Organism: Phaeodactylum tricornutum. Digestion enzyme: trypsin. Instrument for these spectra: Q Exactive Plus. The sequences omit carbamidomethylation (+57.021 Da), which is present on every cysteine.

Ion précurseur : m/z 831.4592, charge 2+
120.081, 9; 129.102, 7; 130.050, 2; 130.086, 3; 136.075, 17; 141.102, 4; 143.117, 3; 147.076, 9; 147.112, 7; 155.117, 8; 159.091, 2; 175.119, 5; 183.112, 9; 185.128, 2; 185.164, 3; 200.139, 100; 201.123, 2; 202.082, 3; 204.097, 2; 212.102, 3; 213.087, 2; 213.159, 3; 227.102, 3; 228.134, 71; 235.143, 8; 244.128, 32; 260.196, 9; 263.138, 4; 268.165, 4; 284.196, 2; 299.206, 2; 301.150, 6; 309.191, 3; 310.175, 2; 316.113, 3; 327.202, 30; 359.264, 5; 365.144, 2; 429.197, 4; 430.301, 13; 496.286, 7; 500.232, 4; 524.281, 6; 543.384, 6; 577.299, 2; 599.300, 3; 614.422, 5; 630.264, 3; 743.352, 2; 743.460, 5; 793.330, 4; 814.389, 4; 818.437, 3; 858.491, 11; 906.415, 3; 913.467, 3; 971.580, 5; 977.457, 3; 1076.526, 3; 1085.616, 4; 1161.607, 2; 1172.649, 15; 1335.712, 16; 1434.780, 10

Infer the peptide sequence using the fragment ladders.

In neutral form, the 2+ precursor at m/z 831.4592 has a mass of 1660.904 Da.

y ions: C-terminus first, starting mass water plus a proton (19.018):
y1 147.112: +128.094 = K
y2 260.196: +113.084 = L/I
y3 359.264: +99.068 = V
y4 430.301: +71.037 = A
y5 543.384: +113.083 = L/I
y6 614.422: +71.038 = A
y7 743.460: +129.038 = E
y8 858.491: +115.031 = D
y9 971.580: +113.089 = L/I
y10 1085.616: +114.036 = N
y11 1172.649: +87.033 = S
y12 1335.712: +163.063 = Y
y13 1434.780: +99.068 = V
Last y -> MH+ (whole peptide): 227.13 = a gap consistent with A + R, or L/I + N, or Q + V

b ladder from the N-terminus, baseline proton = 1.007:
b2 228.134: +227.127 = a gap consistent with A + R, or L/I + N, or Q + V
b3 327.202: +99.068 = V
b5 577.299: +250.097 = a gap consistent with S + Y

Putting the steps together: {227.127}VYSNLDEALAVLK. This is not a full sequence. L stands for leucine or isoleucine, which have the same mass.

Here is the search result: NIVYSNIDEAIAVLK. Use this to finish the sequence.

Gap 227.127 -> NI (227.127)
Whole peptide: calculated 1660.904 Da, measured 1660.904.

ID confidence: 0.99
Ion assignments: 129.102 = y1-H2O+, 130.086 = y1-NH3+, 136.075 = Imm-Y, 147.112 = y1+, 185.128 = internal-AI, 185.164 = internal-IV-CO, 200.139 = a2+, 202.082 = internal-SN, 213.159 = internal-IV, 228.134 = b2+, 235.143 = internal-VY-CO, 260.196 = y2+, 263.138 = internal-VY, 284.196 = internal-IAV, 299.206 = a3+, 309.191 = b3-H2O+, 310.175 = b3-NH3+, 316.113 = internal-DEA, 327.202 = b3+, 359.264 = y3+, 365.144 = internal-YSN, 429.197 = internal-IDEA, 430.301 = y4+, 543.384 = y5+, 577.299 = b5+, 614.422 = y6+, 743.460 = y7+, 858.491 = y8+, 971.580 = y9+, 1085.616 = y10+, 1172.649 = y11+, 1335.712 = y12+, 1434.780 = y13+